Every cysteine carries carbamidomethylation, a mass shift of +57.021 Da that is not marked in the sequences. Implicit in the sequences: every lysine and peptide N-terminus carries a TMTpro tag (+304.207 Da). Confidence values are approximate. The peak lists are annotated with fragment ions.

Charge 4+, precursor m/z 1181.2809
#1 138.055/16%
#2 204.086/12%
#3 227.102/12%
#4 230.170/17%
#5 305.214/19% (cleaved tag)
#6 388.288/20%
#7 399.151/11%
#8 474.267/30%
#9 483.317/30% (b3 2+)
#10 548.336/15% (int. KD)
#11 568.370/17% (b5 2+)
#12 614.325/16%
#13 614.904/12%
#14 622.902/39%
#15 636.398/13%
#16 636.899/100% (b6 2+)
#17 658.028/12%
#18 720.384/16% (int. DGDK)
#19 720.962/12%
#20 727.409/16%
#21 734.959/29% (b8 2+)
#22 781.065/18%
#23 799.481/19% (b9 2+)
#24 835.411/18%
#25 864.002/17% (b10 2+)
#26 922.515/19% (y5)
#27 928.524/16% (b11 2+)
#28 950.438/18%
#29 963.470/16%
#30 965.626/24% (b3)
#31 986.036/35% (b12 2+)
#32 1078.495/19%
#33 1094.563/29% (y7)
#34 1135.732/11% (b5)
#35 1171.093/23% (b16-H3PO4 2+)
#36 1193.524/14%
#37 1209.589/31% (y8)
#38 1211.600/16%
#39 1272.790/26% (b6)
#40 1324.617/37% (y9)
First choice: LKDLGHPVEEEDES(ph)GDQEDDDDEIDDGDKDQDI
Probability correct: 0.90
Runners-up: none close
Modifications: phosphorylation on S14 | Chemical formula: C173[13C]21H301N42[15N]6O85P | Precursor mass error: -0.5 ppm | Explained intensity: 59% | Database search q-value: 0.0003 | Protein: General vesicular transport factor p115 (Uso1, Q9Z1Z0) | Order not fixed by the main ion series: L1-D3, L4-G5, P7-V8, E13-I24, G27-D28, K29-I33

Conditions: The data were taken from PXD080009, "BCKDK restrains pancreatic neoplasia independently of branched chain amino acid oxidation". Source species: Mus musculus. Recorded for this sample: material: pancreas tissue; extract: phosphopeptide enrichment (Fe-NTA). Protein cleavage by trypsin. Instrument: Orbitrap Fusion Lumos; fragmentation: HCD.